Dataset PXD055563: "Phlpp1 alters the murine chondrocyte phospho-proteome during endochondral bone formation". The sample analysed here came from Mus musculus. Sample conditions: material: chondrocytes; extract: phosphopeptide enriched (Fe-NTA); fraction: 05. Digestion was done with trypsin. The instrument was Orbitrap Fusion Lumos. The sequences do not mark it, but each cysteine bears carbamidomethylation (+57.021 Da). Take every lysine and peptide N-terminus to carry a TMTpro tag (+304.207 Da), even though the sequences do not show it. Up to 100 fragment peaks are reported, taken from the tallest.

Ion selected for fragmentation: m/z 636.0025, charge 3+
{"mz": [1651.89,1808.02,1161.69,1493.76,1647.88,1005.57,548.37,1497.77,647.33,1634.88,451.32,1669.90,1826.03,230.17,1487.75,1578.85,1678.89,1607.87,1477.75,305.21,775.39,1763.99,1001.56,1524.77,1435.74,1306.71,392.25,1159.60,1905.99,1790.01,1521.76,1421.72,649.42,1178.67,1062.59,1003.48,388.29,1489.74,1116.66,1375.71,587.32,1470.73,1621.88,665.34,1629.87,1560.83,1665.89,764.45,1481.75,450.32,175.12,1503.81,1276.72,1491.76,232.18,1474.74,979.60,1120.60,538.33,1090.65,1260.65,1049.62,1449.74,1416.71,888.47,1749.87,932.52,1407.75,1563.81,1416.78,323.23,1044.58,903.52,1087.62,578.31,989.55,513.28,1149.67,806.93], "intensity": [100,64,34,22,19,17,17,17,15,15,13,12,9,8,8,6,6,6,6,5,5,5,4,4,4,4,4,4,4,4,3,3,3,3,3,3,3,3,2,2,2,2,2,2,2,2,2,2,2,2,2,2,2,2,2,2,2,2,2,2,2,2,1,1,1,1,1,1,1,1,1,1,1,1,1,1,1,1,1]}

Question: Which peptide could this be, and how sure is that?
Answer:
1. SAS[+79.9663]DAGIRDTPK, probability 95%

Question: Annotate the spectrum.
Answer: 305.21 -> cleaved tag; 392.25 -> b1; 451.32 -> y1; 548.37 -> y2; 647.33 -> b4-H3PO4; 649.42 -> y3; 764.45 -> y4; 775.39 -> b6-H3PO4; 888.47 -> b7-H3PO4; 903.52 -> y5-NH3; 1044.58 -> b8-H3PO4; 1090.65 -> y7; 1159.60 -> b9-H3PO4; 1161.69 -> y8; 1260.65 -> b10-H3PO4; 1276.72 -> y9; 1416.78 -> y11-H3PO4; 1905.99 -> prec